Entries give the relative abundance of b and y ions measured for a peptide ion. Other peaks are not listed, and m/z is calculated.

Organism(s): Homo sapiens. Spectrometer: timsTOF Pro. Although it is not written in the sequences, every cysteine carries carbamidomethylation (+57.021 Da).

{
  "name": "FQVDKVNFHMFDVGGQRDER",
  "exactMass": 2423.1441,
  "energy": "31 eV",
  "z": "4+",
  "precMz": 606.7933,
  "data": [[276.134,65,"b2"],[304.162,100,"y2"],[359.200,27,"b6^2"],[375.203,23,"b3"],[409.199,40,"y7^2"],[419.188,20,"y3"],[458.733,36,"y8^2"],[490.230,56,"b4"],[516.247,45,"y9^2"],[558.285,55,"b9^2"],[575.290,33,"y4"],[589.781,89,"y10^2"],[655.301,17,"y11^2"],[703.348,19,"y5"],[723.831,78,"y12^2"],[760.370,18,"y6"],[797.365,64,"y13^2"],[817.391,35,"y7"],[831.436,19,"b7"],[854.386,49,"y14^2"],[903.921,39,"y15^2"],[916.460,42,"y8"],[967.968,41,"y16^2"],[978.504,29,"b8"],[1025.482,10,"y17^2"],[1075.016,55,"y18^2"],[1115.563,8,"b9"]]
}

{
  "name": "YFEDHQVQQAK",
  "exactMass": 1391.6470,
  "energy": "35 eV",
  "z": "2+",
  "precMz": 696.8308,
  "data": [[218.150,63,"y2"],[311.139,100,"b2"],[346.208,56,"y3"],[440.182,21,"b3"],[474.267,34,"y4"],[555.209,27,"b4"],[573.336,71,"y5"],[692.267,62,"b5"],[701.394,61,"y6"],[820.326,96,"b6"],[838.453,43,"y7"],[919.394,38,"b7"],[953.480,65,"y8"],[1047.453,34,"b8"],[1082.522,38,"y9"],[1175.512,11,"b9"],[1246.549,41,"b10"]]
}

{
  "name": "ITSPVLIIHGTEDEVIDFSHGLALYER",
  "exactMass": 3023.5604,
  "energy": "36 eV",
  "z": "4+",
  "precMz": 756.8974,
  "data": [[215.139,53,"b2"],[467.225,27,"y3"],[479.759,66,"y8^2"],[498.292,41,"b5"],[611.376,80,"b6"],[631.361,46,"b12^2"],[651.346,100,"y5"],[710.865,48,"y12^2"],[821.452,100,"y7"],[882.434,43,"y15^2"],[958.510,59,"y8"],[1094.519,34,"y19^2"],[1192.611,41,"y10"]]
}

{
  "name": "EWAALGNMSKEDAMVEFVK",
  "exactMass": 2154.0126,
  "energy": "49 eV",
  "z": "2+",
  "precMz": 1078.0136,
  "data": [[316.129,13,"b2"],[387.166,64,"b3"],[393.250,68,"y3"],[458.203,100,"b4"],[522.292,79,"y4"],[571.287,87,"b5"],[621.361,15,"y5"],[628.309,68,"b6"],[823.438,15,"y7"],[873.392,33,"b8"],[938.465,16,"y8"],[1067.508,13,"y9"],[1282.635,31,"y11"],[1403.626,63,"b13"],[1413.675,79,"y12"],[1527.718,36,"y13"],[1584.740,33,"y14"]]
}

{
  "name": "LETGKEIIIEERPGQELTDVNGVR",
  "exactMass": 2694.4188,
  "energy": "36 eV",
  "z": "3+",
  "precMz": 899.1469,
  "data": [[529.298,12,"b5"],[544.320,13,"y5"],[642.831,84,"y12^2"],[658.341,57,"b6"],[659.347,33,"y6"],[706.393,49,"b12^2"],[785.403,100,"y14^2"],[849.924,13,"y15^2"],[884.509,73,"b8"],[906.466,43,"y16^2"],[963.008,59,"y17^2"],[1019.550,16,"y18^2"],[1076.560,37,"b19^2"],[1084.071,14,"y19^2"],[1126.635,13,"b10"],[1148.119,55,"y20^2"],[1227.153,76,"y22^2"]]
}

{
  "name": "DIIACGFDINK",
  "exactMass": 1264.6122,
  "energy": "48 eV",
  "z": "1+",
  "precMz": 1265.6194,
  "data": [[261.156,100,"y2"],[342.202,69,"b3"],[489.267,65,"y4"],[630.292,31,"b6"],[636.335,80,"y5"],[693.357,76,"y6"],[777.360,41,"b7"],[853.387,34,"y7"],[892.387,12,"b8"],[1005.471,39,"b9"],[1119.514,66,"b10"]]
}

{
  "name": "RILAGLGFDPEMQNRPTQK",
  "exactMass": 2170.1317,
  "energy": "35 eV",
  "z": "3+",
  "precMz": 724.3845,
  "data": [[312.713,28,"b6^2"],[341.224,22,"b7^2"],[376.219,7,"y3"],[383.277,23,"b3"],[414.758,25,"b8^2"],[436.241,13,"y7^2"],[454.314,13,"b4"],[473.272,21,"y4"],[501.761,30,"y8^2"],[511.335,16,"b5"],[520.798,12,"b10^2"],[585.319,19,"b11^2"],[614.809,100,"y10^2"],[624.419,30,"b6"],[629.373,22,"y5"],[672.322,9,"y11^2"],[681.441,32,"b7"],[743.416,15,"y6"],[771.890,17,"b14^2"],[774.367,13,"y13^2"],[828.509,34,"b8"],[849.941,21,"b15^2"],[859.420,12,"y15^2"],[871.474,31,"y7"],[943.536,44,"b9"],[948.991,22,"b17^2"],[1002.515,18,"y8"],[1013.020,17,"b18^2"],[1131.557,12,"y9"],[1169.631,8,"b11"],[1228.610,8,"y10"],[1343.637,4,"y11"]]
}

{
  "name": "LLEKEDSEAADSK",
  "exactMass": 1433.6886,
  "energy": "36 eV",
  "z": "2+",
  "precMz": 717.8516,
  "data": [[227.175,100,"b2"],[234.145,34,"y2"],[349.172,67,"y3"],[356.218,36,"b3"],[420.209,92,"y4"],[484.313,18,"b4"],[491.246,18,"y5"],[613.356,31,"b5"],[620.289,37,"y6"],[707.321,74,"y7"],[728.383,49,"b6"],[815.415,20,"b7"],[822.348,40,"y8"],[944.457,10,"b8"],[951.390,62,"y9"],[1015.494,9,"b9"],[1079.485,17,"y10"],[1086.531,18,"b10"],[1201.558,16,"b11"],[1208.528,44,"y11"],[1288.590,27,"b12"],[1321.612,15,"y12"]]
}

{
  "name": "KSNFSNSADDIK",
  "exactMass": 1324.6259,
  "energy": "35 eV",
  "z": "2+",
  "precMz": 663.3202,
  "data": [[260.197,100,"y2"],[330.177,35,"b3"],[375.224,76,"y3"],[477.246,8,"b4"],[490.251,71,"y4"],[561.288,76,"y5"],[564.278,45,"b5"],[648.320,50,"y6"],[678.321,29,"b6"],[762.363,36,"y7"],[765.353,9,"b7"],[836.390,8,"b8"],[849.395,35,"y8"],[951.417,19,"b9"],[996.463,18,"y9"],[1066.444,45,"b10"],[1110.506,30,"y10"],[1179.528,52,"b11"],[1197.538,34,"y11"]]
}

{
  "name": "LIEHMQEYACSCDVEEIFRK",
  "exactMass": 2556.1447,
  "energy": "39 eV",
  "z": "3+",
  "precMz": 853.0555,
  "data": [[227.175,17,"b2"],[303.214,14,"y2"],[356.218,45,"b3"],[441.213,46,"b7^2"],[450.282,51,"y3"],[460.764,30,"y7^2"],[493.277,10,"b4"],[518.277,35,"y8^2"],[522.745,78,"b8^2"],[558.263,95,"b9^2"],[563.366,33,"y4"],[598.292,34,"y9^2"],[624.317,14,"b5"],[641.808,100,"y10^2"],[692.409,72,"y5"],[721.824,55,"y11^2"],[752.376,56,"b6"],[757.342,20,"y12^2"],[819.323,7,"b13^2"],[821.452,65,"y6"],[838.874,20,"y13^2"],[868.857,24,"b14^2"],[881.419,33,"b7"],[903.395,28,"y14^2"],[920.520,18,"y7"],[933.379,7,"b15^2"],[967.425,79,"y15^2"],[997.900,24,"b16^2"],[1032.945,37,"y16^2"],[1035.547,37,"y8"],[1044.482,33,"b8"],[1101.474,22,"y17^2"],[1115.519,84,"b9"],[1165.996,45,"y18^2"],[1195.578,14,"y9"],[1206.027,16,"b19^2"],[1275.550,25,"b10"],[1282.610,32,"y10"],[1362.582,15,"b11"],[1442.640,7,"y11"]]
}

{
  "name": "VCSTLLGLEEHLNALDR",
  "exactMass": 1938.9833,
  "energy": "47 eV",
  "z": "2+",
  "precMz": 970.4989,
  "data": [[260.106,39,"b2"],[290.146,86,"y2"],[347.138,36,"b3"],[403.230,41,"y3"],[448.186,87,"b4"],[474.267,80,"y4"],[561.270,68,"b5"],[588.310,36,"y5"],[674.354,54,"b6"],[701.394,100,"y6"],[731.376,49,"b7"],[838.453,77,"y7"],[844.460,25,"b8"],[967.496,11,"y8"],[973.502,40,"b9"],[1096.538,68,"y9"],[1102.545,26,"b10"],[1209.622,13,"y10"],[1266.644,47,"y11"],[1352.688,52,"b12"],[1379.728,43,"y12"]]
}

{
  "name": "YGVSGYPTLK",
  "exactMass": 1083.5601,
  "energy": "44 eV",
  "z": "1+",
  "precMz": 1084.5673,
  "data": [[260.197,41,"y2"],[361.245,14,"y3"],[458.297,100,"y4"],[621.361,28,"y5"],[627.277,28,"b6"],[678.382,24,"y6"],[765.414,64,"y7"],[825.378,44,"b8"],[864.483,30,"y8"],[938.462,13,"b9"]]
}

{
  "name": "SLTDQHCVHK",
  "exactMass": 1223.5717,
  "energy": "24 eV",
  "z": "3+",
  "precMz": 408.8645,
  "data": [[284.172,34,"y2"],[383.240,42,"y3"],[417.198,84,"b4"],[421.677,34,"b7^2"],[462.211,67,"y7^2"],[512.735,89,"y8^2"],[543.271,62,"y4"],[545.257,64,"b5"],[569.277,73,"y9^2"],[680.330,100,"y5"],[808.388,34,"y6"],[923.415,17,"y7"]]
}

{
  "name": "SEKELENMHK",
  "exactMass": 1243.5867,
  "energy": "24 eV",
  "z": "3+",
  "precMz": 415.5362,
  "data": [[284.172,68,"y2"],[415.212,20,"y3"],[529.255,61,"y4"],[587.304,38,"b5"],[658.298,100,"y5"],[771.382,20,"y6"],[900.424,80,"y7"]]
}